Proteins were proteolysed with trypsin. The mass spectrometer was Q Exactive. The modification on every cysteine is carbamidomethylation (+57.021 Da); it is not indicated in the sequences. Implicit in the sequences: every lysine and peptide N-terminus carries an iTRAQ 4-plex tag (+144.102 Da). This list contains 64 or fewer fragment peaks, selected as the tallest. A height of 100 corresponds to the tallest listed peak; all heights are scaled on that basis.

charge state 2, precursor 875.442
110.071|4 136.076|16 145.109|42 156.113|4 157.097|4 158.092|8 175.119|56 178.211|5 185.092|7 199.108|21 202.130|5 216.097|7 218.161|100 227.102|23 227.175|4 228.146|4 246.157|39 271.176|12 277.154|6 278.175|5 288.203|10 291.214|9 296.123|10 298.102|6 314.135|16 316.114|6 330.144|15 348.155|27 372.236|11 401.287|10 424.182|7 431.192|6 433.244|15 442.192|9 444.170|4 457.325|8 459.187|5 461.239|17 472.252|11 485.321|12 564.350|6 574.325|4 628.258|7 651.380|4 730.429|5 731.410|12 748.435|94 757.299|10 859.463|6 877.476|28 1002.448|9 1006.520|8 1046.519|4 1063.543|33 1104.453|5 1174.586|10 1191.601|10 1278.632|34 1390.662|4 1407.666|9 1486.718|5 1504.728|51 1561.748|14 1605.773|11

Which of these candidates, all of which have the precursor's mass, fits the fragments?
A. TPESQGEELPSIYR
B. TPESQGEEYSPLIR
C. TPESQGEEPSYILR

C, namely TPESQGEEPSYILR.

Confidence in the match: 99%
Fragment assignments:
* 136.076 = immonium Y
* 145.109 = cleaved tag
* 157.097 = PS-28 internal
* 158.092 = y1-17
* 175.119 = y1
* 185.092 = PS internal
* 199.108 = PE-28 internal
* 216.097 = SQ internal
* 218.161 = a1
* 227.102 = PE internal
* 227.175 = IL internal
* 246.157 = b1
* 271.176 = y2-17
* 277.154 = YI internal
* 288.203 = y2
* 296.123 = PES-18 internal
* 298.102 = GEE-18 internal
* 314.135 = PES internal
* 316.114 = GEE internal
* 330.144 = PSY-18 internal
* 348.155 = PSY internal
* 401.287 = y3
* 442.192 = PESQ internal
* 444.170 = QGEE internal
* 461.239 = PSYI internal
* 472.252 = b3
* 564.350 = y4
* 574.325 = PSYIL internal
* 628.258 = PESQGE internal
* 651.380 = y5
* 730.429 = y6-18
* 731.410 = y6-17
* 748.435 = y6
* 859.463 = y7-18
* 877.476 = y7
* 1002.448 = b8
* 1006.520 = y8
* 1046.519 = y9-17
* 1063.543 = y9
* 1191.601 = y10
* 1278.632 = y11
* 1407.666 = y12
* 1486.718 = y13-18
* 1504.728 = y13